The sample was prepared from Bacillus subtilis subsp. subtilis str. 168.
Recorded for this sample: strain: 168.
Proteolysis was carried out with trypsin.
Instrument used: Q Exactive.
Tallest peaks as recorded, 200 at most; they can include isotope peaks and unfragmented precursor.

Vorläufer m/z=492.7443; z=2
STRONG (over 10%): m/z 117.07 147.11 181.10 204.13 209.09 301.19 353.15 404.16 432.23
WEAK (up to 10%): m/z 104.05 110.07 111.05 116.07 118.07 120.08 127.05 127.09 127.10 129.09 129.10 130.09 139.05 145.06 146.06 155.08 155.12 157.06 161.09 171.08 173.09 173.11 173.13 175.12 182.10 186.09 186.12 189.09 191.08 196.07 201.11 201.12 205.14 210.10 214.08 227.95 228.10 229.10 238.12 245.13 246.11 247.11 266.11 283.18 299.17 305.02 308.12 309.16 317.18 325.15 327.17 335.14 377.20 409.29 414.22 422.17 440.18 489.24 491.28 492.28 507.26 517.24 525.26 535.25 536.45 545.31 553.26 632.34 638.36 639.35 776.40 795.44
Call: [Gln->pyro-Glu]-QPGSSIMPGK - 0.99
Monoisotopic mass: 983.4746 Da
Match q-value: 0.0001
Labelled peaks:
104.05  Imm-M
117.07  internal GS-28
118.07  internal GS-28 13C
127.05  internal GS-18
127.09  internal PG-28
129.10  y(1)-18
130.09  y(1)-17
145.06  internal GS
146.06  internal GS 13C
147.11  y(1)
155.08  internal PG
173.13  internal SI-28
181.10  a(2)
182.10  a(2) 13C
186.12  y(2)-18
191.08  b(2)-18
201.11  internal MP-28
201.12  internal SI
204.13  y(2)
205.14  y(2) 13C
209.09  b(2)
210.10  b(2) 13C
229.10  internal MP
238.12  a(3)
245.13  internal IM
266.11  b(3)
283.18  y(3)-18
301.19  y(3)
325.15  a(4)
335.14  b(4)-18
353.15  b(4)
414.22  y(4)-18
422.17  b(5)-18
432.23  y(4)
440.18  b(5)
525.26  a(6)
535.25  b(6)-18
545.31  y(5)
553.26  b(6)
632.34  y(6)
776.40  y(8)